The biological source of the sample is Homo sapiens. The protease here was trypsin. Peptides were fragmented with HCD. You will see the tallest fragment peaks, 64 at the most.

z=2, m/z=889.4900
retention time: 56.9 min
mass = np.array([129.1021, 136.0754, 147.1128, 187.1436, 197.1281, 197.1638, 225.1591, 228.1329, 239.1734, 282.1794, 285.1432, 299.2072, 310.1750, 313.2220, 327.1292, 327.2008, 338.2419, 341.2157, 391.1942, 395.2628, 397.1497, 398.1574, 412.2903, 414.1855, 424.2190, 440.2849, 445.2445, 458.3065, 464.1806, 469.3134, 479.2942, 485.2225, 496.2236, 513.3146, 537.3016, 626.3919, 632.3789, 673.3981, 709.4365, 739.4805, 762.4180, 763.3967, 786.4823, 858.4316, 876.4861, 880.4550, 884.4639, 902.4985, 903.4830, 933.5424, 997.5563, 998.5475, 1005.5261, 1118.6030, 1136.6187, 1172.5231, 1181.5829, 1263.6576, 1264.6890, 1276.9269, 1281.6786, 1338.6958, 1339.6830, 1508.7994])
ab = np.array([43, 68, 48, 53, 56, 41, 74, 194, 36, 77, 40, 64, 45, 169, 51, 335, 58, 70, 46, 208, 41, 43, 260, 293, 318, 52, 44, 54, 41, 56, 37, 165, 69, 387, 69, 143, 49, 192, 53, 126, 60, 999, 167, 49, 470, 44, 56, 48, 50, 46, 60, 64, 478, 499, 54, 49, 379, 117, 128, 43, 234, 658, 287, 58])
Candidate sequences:
* VGLGLGYLELPQ[Deamidated]INYK - very high, 99%
Theoretical neutral mass: 1776.9662 Da | Mass error: -0.4 ppm | Cleavages seen: 12 of 15 | Species: Homo sapiens | Precursor neutral mass: 1776.965 Da
Marked peaks: a2 at 129.1021, Y immonium at 136.0754, y1 at 147.1128, int(IN) at 228.1329, a4 at 299.2072, y2 at 310.1750, b4 at 327.2008, int(GLGL) at 341.2157, int(INY) at 391.1942, a5 at 412.2903, y3 at 424.2190, b5 at 440.2849, b6-H2O at 479.2942, y4 at 537.3016, y6 at 763.3967, y7 at 876.4861, b9 at 902.4985, b10-H2O at 997.5563, y8 at 1005.5261, y9 at 1118.6030, y10-H2O at 1263.6576, y10 at 1281.6786, y11 at 1338.6958, y13 at 1508.7994